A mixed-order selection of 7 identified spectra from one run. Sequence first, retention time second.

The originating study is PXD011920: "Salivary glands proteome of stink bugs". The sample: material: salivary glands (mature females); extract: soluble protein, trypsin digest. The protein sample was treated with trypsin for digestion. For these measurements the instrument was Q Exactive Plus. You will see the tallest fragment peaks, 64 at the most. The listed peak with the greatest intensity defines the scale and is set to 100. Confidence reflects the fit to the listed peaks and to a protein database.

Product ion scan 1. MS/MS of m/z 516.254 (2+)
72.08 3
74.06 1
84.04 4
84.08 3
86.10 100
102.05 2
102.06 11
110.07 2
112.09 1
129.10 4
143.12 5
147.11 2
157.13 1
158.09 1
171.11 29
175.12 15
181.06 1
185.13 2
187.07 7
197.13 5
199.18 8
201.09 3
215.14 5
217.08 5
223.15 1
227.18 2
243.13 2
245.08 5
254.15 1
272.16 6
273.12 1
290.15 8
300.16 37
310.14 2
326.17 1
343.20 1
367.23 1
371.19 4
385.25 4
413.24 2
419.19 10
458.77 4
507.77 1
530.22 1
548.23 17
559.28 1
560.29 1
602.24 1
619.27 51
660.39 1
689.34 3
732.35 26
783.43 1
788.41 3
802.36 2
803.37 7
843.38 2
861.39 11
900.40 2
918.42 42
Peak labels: [(84.04, "Imm-E-18"), (86.10, "Imm-L/I"), (102.06, "Imm-E"), (112.09, "Imm-R-17"), (143.12, "a2"), (157.13, "LA-28 internal"), (158.09, "y1-17"), (171.11, "b2"), (175.12, "y1"), (185.13, "LA internal"), (187.07, "GE internal"), (201.09, "AE internal"), (215.14, "EL-28 internal"), (217.08, "ED-28 internal"), (243.13, "EL internal"), (245.08, "ED internal"), (272.16, "a3"), (273.12, "y2-17"), (290.15, "y2"), (300.16, "b3"), (310.14, "y5^2"), (371.19, "GELA internal"), (385.25, "a4"), (413.24, "b4"), (419.19, "y3"), (530.22, "y4-18"), (548.23, "y4"), (602.24, "y5-17"), (619.27, "y5"), (732.35, "y6"), (843.38, "y7-18"), (861.39, "y7"), (900.40, "y8-18"), (918.42, "y8")]
Candidate sequences:
1. IGELAEEDR	high, 99%
Eluted at 17.1 min

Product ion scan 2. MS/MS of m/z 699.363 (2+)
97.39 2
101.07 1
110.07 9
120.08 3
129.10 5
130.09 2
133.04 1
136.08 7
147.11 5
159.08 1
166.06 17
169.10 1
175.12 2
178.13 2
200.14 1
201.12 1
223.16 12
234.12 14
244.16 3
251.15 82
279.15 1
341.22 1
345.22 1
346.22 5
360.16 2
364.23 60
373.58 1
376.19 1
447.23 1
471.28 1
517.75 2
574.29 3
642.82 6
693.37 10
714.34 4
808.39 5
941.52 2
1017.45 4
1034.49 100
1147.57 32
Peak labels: [(110.07, "Imm-H"), (120.08, "Imm-F"), (159.08, "TG internal"), (175.12, "y1"), (201.12, "VT internal"), (223.16, "a2"), (251.15, "b2"), (346.22, "b3-18"), (364.23, "b3"), (447.23, "y4"), (517.75, "y9^2"), (574.29, "y10^2"), (642.82, "y11^2"), (693.37, "y6"), (808.39, "y7"), (1017.45, "y9-17"), (1034.49, "y9"), (1147.57, "y10")]
Candidate sequences:
1. IHLPEDFVTGNR	high, 99%
Eluted at 32.8 min

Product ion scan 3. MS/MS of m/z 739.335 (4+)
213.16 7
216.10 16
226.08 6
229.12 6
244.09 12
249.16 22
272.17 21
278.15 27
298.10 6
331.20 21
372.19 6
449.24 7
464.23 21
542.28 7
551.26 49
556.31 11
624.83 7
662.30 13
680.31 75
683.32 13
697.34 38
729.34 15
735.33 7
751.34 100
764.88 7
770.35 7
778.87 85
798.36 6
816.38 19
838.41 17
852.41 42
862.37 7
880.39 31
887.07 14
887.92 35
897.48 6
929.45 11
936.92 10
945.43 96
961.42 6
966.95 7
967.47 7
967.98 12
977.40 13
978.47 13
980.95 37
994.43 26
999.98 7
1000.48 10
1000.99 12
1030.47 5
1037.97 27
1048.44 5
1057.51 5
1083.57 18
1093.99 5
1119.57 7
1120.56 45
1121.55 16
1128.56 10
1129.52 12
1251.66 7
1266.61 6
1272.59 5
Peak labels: [(216.10, "QD-28 internal"), (229.12, "DL internal"), (244.09, "QD internal"), (278.15, "y2"), (372.19, "b3"), (464.23, "y3"), (551.26, "y4"), (662.30, "y5-18"), (680.31, "y5"), (697.34, "b12^2"), (729.34, "b6"), (735.33, "b19^3"), (751.34, "y6"), (770.35, "b13-17^2"), (778.87, "b13^2"), (798.36, "b7-18"), (816.38, "b7"), (852.41, "b14^2"), (862.37, "y7-18"), (880.39, "y7"), (887.92, "b15^2"), (929.45, "b8"), (936.92, "b16-17^2"), (945.43, "b16^2"), (977.40, "y8-17"), (980.95, "b17^2"), (994.43, "y8"), (1037.97, "b18^2"), (1048.44, "y9-17"), (1057.51, "b9"), (1093.99, "b19-17^2"), (1128.56, "b10")]
Candidate sequences:
1. KQDLEDSLQAHQYFADANEAESWMK	high, 99%
Eluted at 42.9 min

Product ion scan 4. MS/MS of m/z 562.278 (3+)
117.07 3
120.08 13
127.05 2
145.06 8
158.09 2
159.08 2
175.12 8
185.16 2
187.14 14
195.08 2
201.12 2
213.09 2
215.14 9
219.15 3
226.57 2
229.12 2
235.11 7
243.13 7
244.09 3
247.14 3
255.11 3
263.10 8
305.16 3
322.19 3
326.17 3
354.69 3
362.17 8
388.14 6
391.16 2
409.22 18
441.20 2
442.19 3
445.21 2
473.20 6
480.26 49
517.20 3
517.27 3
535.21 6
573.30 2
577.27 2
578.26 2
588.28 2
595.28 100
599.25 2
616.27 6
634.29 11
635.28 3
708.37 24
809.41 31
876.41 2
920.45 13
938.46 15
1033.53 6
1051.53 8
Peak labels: [(117.07, "a2"), (120.08, "Imm-F"), (127.05, "b2-18"), (145.06, "b2"), (158.09, "y1-17"), (159.08, "AS internal"), (175.12, "y1"), (187.14, "TL-28 internal"), (201.12, "LD-28 internal"), (215.14, "TL internal"), (219.15, "FV-28 internal"), (229.12, "LD internal"), (235.11, "SF internal"), (243.13, "LE internal"), (244.09, "QD internal"), (247.14, "FV internal"), (255.11, "b3-18"), (263.10, "DF internal"), (305.16, "y2-17"), (322.19, "y2"), (354.69, "y6^2"), (362.17, "DFV internal"), (388.14, "b4"), (391.16, "QDF internal"), (409.22, "y3"), (480.26, "y4"), (517.20, "b5-18"), (517.27, "y9-18^2"), (535.21, "b5"), (577.27, "y5-18"), (578.26, "y5-17"), (595.28, "y5"), (616.27, "b6-18"), (634.29, "b6"), (708.37, "y6"), (809.41, "y7"), (876.41, "b8"), (920.45, "y8-18"), (938.46, "y8"), (1033.53, "y9-18"), (1051.53, "y9")]
Candidate sequences:
1. GSQDFVLETLDASFR	high, 99%
Eluted at 53.7 min

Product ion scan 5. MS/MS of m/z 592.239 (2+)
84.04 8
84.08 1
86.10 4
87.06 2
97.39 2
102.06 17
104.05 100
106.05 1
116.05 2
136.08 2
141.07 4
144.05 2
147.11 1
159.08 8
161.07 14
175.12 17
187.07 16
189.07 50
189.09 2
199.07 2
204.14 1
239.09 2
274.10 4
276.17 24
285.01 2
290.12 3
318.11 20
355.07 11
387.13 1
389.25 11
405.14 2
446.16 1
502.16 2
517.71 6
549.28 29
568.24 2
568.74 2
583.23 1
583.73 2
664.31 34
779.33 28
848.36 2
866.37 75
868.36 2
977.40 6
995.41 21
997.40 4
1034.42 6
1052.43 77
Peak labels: [(84.04, "Imm-E-18"), (86.10, "Imm-L/I"), (102.06, "Imm-E"), (104.05, "Imm-M"), (159.08, "GE-28 internal"), (161.07, "a2"), (175.12, "y1"), (187.07, "GE internal"), (189.07, "b2"), (274.10, "GES internal"), (276.17, "y2"), (290.12, "a3"), (318.11, "b3"), (387.13, "b4-18"), (389.25, "y3"), (405.14, "b4"), (502.16, "b5-18"), (517.71, "y9-18^2"), (549.28, "y4"), (583.23, "parent-18^2"), (583.73, "parent-17^2"), (664.31, "y5"), (779.33, "y6"), (848.36, "y7-18"), (866.37, "y7"), (977.40, "y8-18"), (995.41, "y8"), (1034.42, "y9-18"), (1052.43, "y9")]
Candidate sequences:
1. MGESDDC(+57.02)ITR	high, 99%
Eluted at 15.5 min

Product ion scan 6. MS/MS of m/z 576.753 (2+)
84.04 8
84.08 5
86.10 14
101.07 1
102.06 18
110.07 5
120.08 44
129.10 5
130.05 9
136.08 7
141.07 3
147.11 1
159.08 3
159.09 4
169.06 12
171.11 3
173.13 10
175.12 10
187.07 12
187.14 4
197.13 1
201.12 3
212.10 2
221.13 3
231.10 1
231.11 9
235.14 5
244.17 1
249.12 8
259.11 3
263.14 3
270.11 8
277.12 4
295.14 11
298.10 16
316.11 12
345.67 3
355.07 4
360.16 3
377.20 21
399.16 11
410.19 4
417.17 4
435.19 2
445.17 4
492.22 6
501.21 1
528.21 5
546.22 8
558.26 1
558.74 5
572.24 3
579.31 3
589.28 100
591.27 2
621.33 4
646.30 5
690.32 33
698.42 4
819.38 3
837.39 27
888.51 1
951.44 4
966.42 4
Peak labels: [(84.04, "Imm-E-18"), (102.06, "a1"), (120.08, "Imm-F"), (159.08, "a2"), (169.06, "b2-18"), (175.12, "y1"), (187.07, "b2"), (221.13, "FT-28 internal"), (231.11, "FT-18 internal"), (249.12, "FT internal"), (259.11, "EF-18 internal"), (277.12, "EF internal"), (295.14, "y5^2"), (298.10, "b3-18"), (316.11, "b3"), (345.67, "y6^2"), (377.20, "y3"), (410.19, "y7-18^2"), (435.19, "GEFT internal"), (445.17, "b4-18"), (492.22, "y4"), (546.22, "b5-18"), (572.24, "y5-17"), (589.28, "y5"), (690.32, "y6"), (819.38, "y7-18"), (837.39, "y7"), (966.42, "y8")]
Candidate sequences:
1. EGEFTPDAMR	high, 99%
Eluted at 23.9 min

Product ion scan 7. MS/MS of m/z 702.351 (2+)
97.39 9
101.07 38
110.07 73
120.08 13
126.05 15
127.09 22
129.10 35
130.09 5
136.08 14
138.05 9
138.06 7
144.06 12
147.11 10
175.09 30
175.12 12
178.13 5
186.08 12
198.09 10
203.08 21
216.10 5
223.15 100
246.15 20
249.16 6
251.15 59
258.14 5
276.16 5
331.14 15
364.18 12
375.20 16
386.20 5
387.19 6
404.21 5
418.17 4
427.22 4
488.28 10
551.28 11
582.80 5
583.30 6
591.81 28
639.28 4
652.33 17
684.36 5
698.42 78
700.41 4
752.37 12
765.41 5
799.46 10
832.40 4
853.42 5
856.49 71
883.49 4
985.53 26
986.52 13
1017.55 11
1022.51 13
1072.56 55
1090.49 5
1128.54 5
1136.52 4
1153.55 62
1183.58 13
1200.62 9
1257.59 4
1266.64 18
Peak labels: [(101.07, "Imm-Q"), (110.07, "Imm-H"), (120.08, "Imm-F"), (129.10, "y1-18"), (130.09, "y1-17"), (147.11, "y1"), (223.15, "a2"), (251.15, "b2"), (258.14, "y2-18"), (276.16, "y2"), (364.18, "b3-18"), (386.20, "y3-18"), (387.19, "y3-17"), (404.21, "y3"), (427.22, "b7^2"), (551.28, "y4"), (639.28, "b5"), (652.33, "y5"), (752.37, "b6"), (765.41, "y6"), (853.42, "b7"), (1022.51, "y8"), (1128.54, "b9"), (1136.52, "y9-17"), (1153.55, "y9"), (1257.59, "b10"), (1266.64, "y10")]
Candidate sequences:
1. HIMEQLTFQEK	high, 99%
Eluted at 27.2 min